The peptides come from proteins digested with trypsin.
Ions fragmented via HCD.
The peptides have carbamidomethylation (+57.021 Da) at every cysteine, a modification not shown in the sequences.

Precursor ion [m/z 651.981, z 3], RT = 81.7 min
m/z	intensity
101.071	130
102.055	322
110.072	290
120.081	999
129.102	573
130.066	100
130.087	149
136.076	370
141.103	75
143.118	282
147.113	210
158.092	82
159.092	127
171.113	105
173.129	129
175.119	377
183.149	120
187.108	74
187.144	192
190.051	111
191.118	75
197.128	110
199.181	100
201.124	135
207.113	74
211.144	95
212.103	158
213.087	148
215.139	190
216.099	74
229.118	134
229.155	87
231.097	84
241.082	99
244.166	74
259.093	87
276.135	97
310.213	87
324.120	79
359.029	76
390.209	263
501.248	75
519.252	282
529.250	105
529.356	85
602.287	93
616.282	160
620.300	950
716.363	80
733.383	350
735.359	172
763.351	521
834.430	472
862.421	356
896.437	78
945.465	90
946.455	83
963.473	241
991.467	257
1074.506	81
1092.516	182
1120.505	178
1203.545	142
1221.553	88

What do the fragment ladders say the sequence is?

The precursor appears at m/z 651.981 with charge 3+; its neutral mass is 1952.921 Da.

Series: y; read from: C-terminus; start: water plus a proton (19.018):
y1 175.119: +156.101 = R
y3 390.209: +215.090 = a gap (could be N + T, or Q + S, in either order)
y4 519.252: +129.043 = E
y5 620.300: +101.048 = T
y6 733.383: +113.083 = L/I
y7 834.430: +101.047 = T
y8 963.473: +129.043 = E
y9 1092.516: +129.043 = E
Intact peptide (MH+) less the final y ion: 861.41 = a gap that this step does not resolve

b series | from N-terminus | start H+ (1.007):
b ion 529.250: +528.243 = a gap that this step does not resolve
b ion 616.282: +87.032 = S
b ion 763.351: +147.069 = F
b ion 862.421: +99.070 = V
b ion 991.467: +129.046 = E
b ion 1120.505: +129.038 = E
b ion 1221.553: +101.048 = T

What the steps support is [gap 528.243]SFVEETLTE[gap 215.090]R; they leave the rest open. Each L may be isoleucine.

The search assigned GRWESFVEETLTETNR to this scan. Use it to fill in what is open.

GRWE weighs 528.244, for the gap of 528.243.
TN weighs 215.091, for the gap of 215.090.
Total: 1952.923 Da calculated, 1952.921 Da from the precursor.

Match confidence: confident
Fragment ions: 175.119 y1+, 390.209 y3+, 519.252 y4+, 620.300 y5+, 733.383 y6+, 834.430 y7+, 963.473 y8+, 1092.516 y9+, 529.250 b4+, 616.282 b5+, 763.351 b6+, 862.421 b7+, 991.467 b8+, 1120.505 b9+, 1221.553 b10+, 158.092 y1-NH3+, 602.287 y5-H2O+, 716.363 y6-NH3+, 945.465 y8-H2O+, 946.455 y8-NH3+, 1074.506 y9-H2O+, 1203.545 b10-H2O+, 735.359 a6+, 187.144 TL-CO internal, 197.128 TL-H2O internal, 201.124 VE-CO internal, 213.087 ET-H2O internal, 215.139 TL internal, 216.099 TN internal, 229.118 VE internal, 231.097 ET internal, 241.082 EE-H2O internal, 259.093 EE internal, 102.055 imm E, 120.081 imm F, 159.092 imm W